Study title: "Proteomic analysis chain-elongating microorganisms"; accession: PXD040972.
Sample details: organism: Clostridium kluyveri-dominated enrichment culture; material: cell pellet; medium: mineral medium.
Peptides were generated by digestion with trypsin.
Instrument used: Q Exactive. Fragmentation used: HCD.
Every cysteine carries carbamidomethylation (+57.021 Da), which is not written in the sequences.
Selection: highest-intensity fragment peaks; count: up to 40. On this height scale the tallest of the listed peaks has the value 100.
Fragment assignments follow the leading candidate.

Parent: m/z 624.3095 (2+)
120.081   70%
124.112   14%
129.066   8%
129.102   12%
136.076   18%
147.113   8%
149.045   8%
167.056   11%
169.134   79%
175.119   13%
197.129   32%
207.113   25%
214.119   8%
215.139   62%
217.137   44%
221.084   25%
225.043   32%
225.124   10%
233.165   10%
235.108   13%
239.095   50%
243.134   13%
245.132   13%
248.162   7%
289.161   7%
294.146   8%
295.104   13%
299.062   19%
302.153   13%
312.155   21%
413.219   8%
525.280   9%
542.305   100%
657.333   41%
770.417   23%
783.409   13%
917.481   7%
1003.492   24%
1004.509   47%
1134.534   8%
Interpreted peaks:
147.11	y1 +K
248.16	y2 +T
783.41	y7
1003.49	y9 +GY
1134.53	y10 +M
245.13	b2 +IM
302.15	b3 +G
129.10	y1-H2O
217.14	a2
120.08	Imm-F
136.08	Imm-Y
Best candidate: IMGYGPFYATK
Confidence: 0.90
PTMs: none
Elemental formula: C60H86N12O15S
Precursor mass error: -0.9 ppm
Explained intensity: 24%
Bond coverage: 6 of 10
Observed mass: 1246.604 Da
Order not fixed by the main ion series: G5-A9